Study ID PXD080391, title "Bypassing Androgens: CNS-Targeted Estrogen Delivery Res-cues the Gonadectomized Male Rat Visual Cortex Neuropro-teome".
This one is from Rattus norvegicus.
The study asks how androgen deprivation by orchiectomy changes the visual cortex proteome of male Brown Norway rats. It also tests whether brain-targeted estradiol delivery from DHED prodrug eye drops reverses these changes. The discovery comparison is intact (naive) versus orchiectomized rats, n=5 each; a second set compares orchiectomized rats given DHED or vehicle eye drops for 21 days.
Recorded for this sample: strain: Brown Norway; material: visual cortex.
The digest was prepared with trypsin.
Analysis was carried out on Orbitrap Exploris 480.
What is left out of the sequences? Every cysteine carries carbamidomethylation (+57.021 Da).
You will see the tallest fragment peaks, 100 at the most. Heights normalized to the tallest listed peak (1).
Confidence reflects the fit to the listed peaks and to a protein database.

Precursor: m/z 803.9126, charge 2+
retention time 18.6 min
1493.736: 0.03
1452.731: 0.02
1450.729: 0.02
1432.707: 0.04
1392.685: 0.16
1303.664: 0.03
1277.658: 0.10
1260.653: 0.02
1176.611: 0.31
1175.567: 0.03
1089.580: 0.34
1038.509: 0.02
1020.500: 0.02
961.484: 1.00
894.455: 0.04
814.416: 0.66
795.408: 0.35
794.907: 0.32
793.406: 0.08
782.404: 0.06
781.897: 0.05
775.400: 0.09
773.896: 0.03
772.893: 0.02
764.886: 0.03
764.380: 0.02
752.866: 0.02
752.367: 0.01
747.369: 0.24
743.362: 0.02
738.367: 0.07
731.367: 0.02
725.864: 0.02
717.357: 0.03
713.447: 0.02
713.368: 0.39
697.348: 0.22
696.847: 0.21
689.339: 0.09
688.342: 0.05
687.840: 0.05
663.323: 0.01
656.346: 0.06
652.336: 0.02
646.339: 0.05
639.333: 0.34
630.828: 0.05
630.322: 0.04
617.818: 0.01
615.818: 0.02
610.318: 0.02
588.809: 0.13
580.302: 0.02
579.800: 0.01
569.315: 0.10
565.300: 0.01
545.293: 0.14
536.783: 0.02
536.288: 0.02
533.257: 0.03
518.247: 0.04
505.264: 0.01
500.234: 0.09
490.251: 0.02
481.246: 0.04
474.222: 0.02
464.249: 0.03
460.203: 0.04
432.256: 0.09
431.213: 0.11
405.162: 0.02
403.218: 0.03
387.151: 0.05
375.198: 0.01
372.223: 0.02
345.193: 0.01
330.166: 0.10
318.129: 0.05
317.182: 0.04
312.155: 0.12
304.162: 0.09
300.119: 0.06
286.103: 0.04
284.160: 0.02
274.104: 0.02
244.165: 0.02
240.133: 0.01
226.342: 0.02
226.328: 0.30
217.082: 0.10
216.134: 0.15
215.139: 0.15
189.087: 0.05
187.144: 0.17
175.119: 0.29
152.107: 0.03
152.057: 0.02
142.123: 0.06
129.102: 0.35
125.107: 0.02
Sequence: LTDTSKFTGSHKER, high, 99%
Modified residues: none | Elemental formula: C68H111N21O24 | Calculated mass: 1605.8111 Da | Error: -0.3 ppm | Cleavages seen: 13 of 13 | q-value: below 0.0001 | Protein: Tubulin polymerization-promoting protein (Tppp, D3ZQL7) | Species: Rattus norvegicus | Observed mass: 1605.811 Da | Stretches of unproven order: none
Fragment annotation:
mz,ion
175.119,y1+
187.144,a2+
189.087,TS internal
215.139,b2+
216.134,SK internal
217.082,TD internal
300.119,TDT-H2O internal
304.162,y2+
312.155,b3-H2O+
317.182,TSK internal
318.129,TDT internal
330.166,b3+
403.218,a4+
405.162,TDTS internal
431.213,b4+
432.256,y3+
464.249,TSKF internal
481.246,y8++
490.251,a5+
500.234,b5-H2O+
518.247,b5+
536.288,y9-H2O++
536.783,y9-NH3++
545.293,y9++
569.315,y4+
579.800,y10-H2O++
588.809,y10++
630.322,y11-H2O++
630.828,y11-H2O++ isotope
639.333,y11++
646.339,b6+
652.336,b12++
656.346,y5+
687.840,y12-H2O++
688.342,y12-H2O++ isotope
696.847,y12++
697.348,y12++ isotope
713.368,y6+
738.367,y13-H2O++
747.369,y13++
775.400,b7-H2O+
793.406,b7+
794.907,prec-H2O++
795.408,prec-H2O++ isotope
814.416,y7+
894.455,b8+
961.484,y8+
1020.500,b10-H2O+
1038.509,b10+
1089.580,y9+
1175.567,b11+
1176.611,y10+
1277.658,y11+
1303.664,b12+
1392.685,y12+
1432.707,b13+
1493.736,y13+